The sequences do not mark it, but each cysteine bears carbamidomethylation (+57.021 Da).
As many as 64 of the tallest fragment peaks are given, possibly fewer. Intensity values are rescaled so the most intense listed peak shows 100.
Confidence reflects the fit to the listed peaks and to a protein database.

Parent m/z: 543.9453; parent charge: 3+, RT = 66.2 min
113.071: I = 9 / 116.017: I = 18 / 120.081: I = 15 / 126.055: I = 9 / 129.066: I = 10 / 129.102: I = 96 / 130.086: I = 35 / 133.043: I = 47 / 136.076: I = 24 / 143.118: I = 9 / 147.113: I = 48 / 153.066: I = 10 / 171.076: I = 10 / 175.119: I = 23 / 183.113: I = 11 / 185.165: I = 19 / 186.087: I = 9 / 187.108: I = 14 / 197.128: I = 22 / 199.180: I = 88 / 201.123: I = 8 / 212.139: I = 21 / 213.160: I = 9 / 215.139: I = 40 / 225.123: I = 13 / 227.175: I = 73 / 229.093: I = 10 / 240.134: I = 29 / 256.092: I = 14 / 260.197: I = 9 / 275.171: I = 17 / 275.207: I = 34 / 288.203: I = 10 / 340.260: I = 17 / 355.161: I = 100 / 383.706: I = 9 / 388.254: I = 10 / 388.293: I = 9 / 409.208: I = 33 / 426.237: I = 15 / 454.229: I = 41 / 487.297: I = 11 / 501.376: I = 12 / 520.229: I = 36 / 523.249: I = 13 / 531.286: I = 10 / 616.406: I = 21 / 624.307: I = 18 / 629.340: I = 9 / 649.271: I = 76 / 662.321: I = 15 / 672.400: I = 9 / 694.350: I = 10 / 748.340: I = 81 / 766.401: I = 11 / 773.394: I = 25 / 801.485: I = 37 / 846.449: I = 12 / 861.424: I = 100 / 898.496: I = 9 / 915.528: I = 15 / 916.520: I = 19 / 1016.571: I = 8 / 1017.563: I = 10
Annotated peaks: 147.113 is y1, 275.207 is y2, 388.293 is y3, 501.376 is y4, 616.406 is y5, 801.485 is y7, 915.528 is y8, 1016.571 is y9, 240.134 is b2, 355.161 is b3, 454.229 is b4, 129.102 is y1-H2O, 130.086 is y1-NH3, 898.496 is y8-NH3, 629.340 is y11-H2O++, 212.139 is a2, 426.237 is a4, 133.043 is imm(C(cam))
Sequence: (+26)-VNDVCTNGQDLIKK
Confidence in the match: fairly high, 90%
Mods: an acetaldehyde adduct on the N-terminus; Monoisotopic mass: 1628.8192 Da; Precursor mass error: -3.1 ppm; Source protein: Spectrin alpha chain, non-erythrocytic 1 (Sptan1, P16546); Protein's organism: Mus musculus; Measured neutral mass: 1628.814 Da

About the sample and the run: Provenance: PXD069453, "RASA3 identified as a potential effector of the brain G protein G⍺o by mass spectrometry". Organism(s): Mus musculus. Sample conditions: material: whole brain lysate immunoprecipitate; treatment: control IgG IP; extract: gel plug in-gel tryptic digest. The peptides come from proteins digested with trypsin. Peptides were fragmented with HCD and the spectra were recorded on Q Exactive Plus.